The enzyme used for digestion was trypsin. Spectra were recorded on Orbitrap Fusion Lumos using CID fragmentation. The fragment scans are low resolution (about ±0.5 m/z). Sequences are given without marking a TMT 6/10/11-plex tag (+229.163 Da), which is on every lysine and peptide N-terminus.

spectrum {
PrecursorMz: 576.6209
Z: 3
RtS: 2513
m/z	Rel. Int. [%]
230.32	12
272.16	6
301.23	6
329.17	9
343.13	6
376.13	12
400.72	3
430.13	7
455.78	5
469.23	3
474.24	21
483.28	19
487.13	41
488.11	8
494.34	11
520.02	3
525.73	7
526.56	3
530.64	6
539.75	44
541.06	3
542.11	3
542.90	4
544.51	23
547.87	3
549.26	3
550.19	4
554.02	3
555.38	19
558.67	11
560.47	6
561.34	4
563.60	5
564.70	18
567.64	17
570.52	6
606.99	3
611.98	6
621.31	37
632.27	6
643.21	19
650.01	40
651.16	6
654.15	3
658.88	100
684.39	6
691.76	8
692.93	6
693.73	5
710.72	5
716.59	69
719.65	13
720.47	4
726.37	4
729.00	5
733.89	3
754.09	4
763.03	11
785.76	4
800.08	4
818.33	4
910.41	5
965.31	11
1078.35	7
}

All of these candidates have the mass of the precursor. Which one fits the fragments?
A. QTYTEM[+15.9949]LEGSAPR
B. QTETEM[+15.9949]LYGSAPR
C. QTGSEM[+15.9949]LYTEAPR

B. b and y ions that find a matching peak: 6 for A, 13 for B and 4 for C.

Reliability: 0.99
Identified fragments: 272.16 y2 | 343.13 y3 | 430.13 y4 | 487.13 y5 | 910.41 y8 | 455.78 y8^2 | 230.32 b2^2 | 818.33 b5 | 965.31 b6 | 483.28 b6^2 | 1078.35 b7 | 539.75 b7^2 | 621.31 b8^2 | 650.01 b9^2 | 469.23 y5-H2O | 474.24 b6-H2O^2 | 719.65 b11-H2O^2 | 488.11 y5 13C